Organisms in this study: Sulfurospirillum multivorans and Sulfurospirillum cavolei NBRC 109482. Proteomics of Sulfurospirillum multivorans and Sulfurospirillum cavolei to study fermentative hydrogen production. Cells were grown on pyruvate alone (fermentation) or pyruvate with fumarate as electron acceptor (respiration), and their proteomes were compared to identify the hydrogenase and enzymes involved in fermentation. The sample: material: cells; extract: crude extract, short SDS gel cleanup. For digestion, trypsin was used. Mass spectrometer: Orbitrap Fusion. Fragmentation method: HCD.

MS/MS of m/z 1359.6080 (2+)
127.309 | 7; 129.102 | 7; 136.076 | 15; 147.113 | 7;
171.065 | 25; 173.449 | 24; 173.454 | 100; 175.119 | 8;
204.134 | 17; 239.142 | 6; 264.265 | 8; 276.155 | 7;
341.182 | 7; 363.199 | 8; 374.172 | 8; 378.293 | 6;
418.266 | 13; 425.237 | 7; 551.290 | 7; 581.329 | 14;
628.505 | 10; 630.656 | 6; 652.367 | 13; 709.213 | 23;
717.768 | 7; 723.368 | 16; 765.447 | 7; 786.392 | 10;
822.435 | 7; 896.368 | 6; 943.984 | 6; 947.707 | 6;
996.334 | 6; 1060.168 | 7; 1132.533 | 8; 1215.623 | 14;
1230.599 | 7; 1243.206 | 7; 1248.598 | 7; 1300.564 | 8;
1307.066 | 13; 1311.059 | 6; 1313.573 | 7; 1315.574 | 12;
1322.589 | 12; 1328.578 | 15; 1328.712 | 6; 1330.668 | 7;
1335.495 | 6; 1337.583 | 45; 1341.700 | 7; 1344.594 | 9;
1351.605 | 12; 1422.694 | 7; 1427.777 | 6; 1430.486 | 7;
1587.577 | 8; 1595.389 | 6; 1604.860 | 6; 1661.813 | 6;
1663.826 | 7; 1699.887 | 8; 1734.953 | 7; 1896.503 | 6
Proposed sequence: [Gln->pyro-Glu]-QM[Oxidation]YDGDM[Oxidation]YGSGAVLSEAYIAYTIGK (very likely)
Mods: cyclisation to pyroglutamate on the N-terminus, oxidation on M2 and oxidation on M7 | Calculated mass: 2717.1877 Da | Mass error: +5.1 ppm | Matched intensity: 21% | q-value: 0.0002 | From protein: Outer membrane porin (SMUL_0627, A0AA86ALN7) | Position in protein: 93-117
Annotation:
127.309 | 7 = n/a; 129.102 | 7 = y1-H2O+; 136.076 | 15 = Y immonium; 147.113 | 7 = y1+;
171.065 | 25 = n/a; 173.449 | 24 = n/a; 173.454 | 100 = n/a; 175.119 | 8 = n/a;
204.134 | 17 = y2+; 239.142 | 6 = n/a; 264.265 | 8 = n/a; 276.155 | 7 = n/a;
341.182 | 7 = n/a; 363.199 | 8 = n/a; 374.172 | 8 = n/a; 378.293 | 6 = n/a;
418.266 | 13 = y4+; 425.237 | 7 = n/a; 551.290 | 7 = n/a; 581.329 | 14 = y5+;
628.505 | 10 = n/a; 630.656 | 6 = n/a; 652.367 | 13 = y6+; 709.213 | 23 = b6+;
717.768 | 7 = n/a; 723.368 | 16 = n/a; 765.447 | 7 = y7+; 786.392 | 10 = n/a;
822.435 | 7 = n/a; 896.368 | 6 = n/a; 943.984 | 6 = n/a; 947.707 | 6 = n/a;
996.334 | 6 = n/a; 1060.168 | 7 = n/a; 1132.533 | 8 = n/a; 1215.623 | 14 = y11+;
1230.599 | 7 = n/a; 1243.206 | 7 = n/a; 1248.598 | 7 = n/a; 1300.564 | 8 = n/a;
1307.066 | 13 = n/a; 1311.059 | 6 = n/a; 1313.573 | 7 = n/a; 1315.574 | 12 = n/a;
1322.589 | 12 = n/a; 1328.578 | 15 = n/a; 1328.712 | 6 = y12+; 1330.668 | 7 = n/a;
1335.495 | 6 = n/a; 1337.583 | 45 = n/a; 1341.700 | 7 = n/a; 1344.594 | 9 = n/a;
1351.605 | 12 = n/a; 1422.694 | 7 = n/a; 1427.777 | 6 = y13+; 1430.486 | 7 = n/a;
1587.577 | 8 = n/a; 1595.389 | 6 = n/a; 1604.860 | 6 = n/a; 1661.813 | 6 = n/a;
1663.826 | 7 = n/a; 1699.887 | 8 = y17+; 1734.953 | 7 = n/a; 1896.503 | 6 = n/a